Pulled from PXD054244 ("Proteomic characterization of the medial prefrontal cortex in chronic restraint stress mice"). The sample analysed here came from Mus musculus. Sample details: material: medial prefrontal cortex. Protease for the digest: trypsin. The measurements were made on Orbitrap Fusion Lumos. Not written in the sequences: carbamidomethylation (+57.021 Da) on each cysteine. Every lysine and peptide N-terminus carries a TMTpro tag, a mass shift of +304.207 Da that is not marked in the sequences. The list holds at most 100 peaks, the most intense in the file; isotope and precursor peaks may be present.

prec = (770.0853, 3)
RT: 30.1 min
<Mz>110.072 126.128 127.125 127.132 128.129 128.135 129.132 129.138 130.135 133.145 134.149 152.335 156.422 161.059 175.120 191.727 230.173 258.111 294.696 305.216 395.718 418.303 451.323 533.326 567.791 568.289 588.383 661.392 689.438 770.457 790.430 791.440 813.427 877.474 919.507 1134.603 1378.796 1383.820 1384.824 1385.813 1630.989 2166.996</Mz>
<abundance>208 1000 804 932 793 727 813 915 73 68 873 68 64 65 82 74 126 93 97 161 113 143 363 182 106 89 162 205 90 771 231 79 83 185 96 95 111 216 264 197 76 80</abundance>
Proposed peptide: IDQESQEAALTETHK - 99%
Formula: C86[13C]14H164N22[15N]4O35
Calculated monoisotopic mass: 2307.2203 Da
Mass error: +5.9 ppm
Share of listed intensity explained: 78%
Organism: Mus musculus
Observed mass: 2307.234 Da
Residues whose order the peaks leave open: Q6-L10, T11-E12
Peak labels: 110.07 imm(H), 126.13 reporter, 127.13 reporter, 127.13 reporter, 128.13 reporter, 128.14 reporter, 129.13 reporter, 129.14 reporter, 130.14 reporter, 133.15 reporter, 134.15 reporter, 258.11 int(QE), 294.70 y2++, 305.22 intact tag, 418.30 b1, 451.32 y1, 533.33 b2, 588.38 y2, 661.39 b3, 689.44 y3, 790.43 b4, 791.44 b4 M+1, 877.47 b5, 919.51 y5